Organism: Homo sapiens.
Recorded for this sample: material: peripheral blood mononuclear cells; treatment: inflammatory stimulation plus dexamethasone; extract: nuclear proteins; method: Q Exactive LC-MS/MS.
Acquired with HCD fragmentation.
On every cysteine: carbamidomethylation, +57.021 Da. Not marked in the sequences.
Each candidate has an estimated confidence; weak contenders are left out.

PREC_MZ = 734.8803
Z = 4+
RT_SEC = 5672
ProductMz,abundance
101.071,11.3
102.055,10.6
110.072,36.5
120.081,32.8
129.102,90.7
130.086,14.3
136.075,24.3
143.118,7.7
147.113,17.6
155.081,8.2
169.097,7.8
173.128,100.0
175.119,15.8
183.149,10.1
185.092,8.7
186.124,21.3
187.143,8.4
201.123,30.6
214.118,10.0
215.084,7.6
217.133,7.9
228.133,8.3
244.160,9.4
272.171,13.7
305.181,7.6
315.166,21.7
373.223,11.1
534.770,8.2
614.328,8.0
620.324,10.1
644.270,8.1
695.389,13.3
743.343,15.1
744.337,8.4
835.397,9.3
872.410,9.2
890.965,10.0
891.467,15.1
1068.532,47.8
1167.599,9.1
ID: SLNVTYGGHQVPGSPFKVPVHDVTDASK
Confidence: high
Modifications: none
Chemical formula: C131H202N36O41
Calculated mass: 2935.4828 Da
Mass error: +3.2 ppm
Bond coverage: 9 of 27
Protein: Filamin-A (FLNA, P21333)
Order not shown by the fragments: S1-L2, V4-V11, P12-K17, P19-V20, H21-D22, V23-D25, A26-S27
Peaks accounted for: 101.071 -> immonium Q; 110.072 -> immonium H; 120.081 -> immonium F; 129.102 -> y1-18; 130.086 -> y1-17; 136.075 -> immonium Y; 147.113 -> y1; 155.081 -> PG internal; 173.128 -> a2; 185.092 -> SP internal; 186.124 -> NV-28 internal; 201.123 -> b2; 214.118 -> NV internal; 228.133 -> LN internal; 305.181 -> y3; 315.166 -> b3; 373.223 -> PFK internal; 534.770 -> y10^2; 614.328 -> PGSPFK internal; 620.324 -> y6; 872.410 -> y8; 890.965 -> y17^2; 891.467 -> y17^2+i; 1068.532 -> y10; 1167.599 -> y11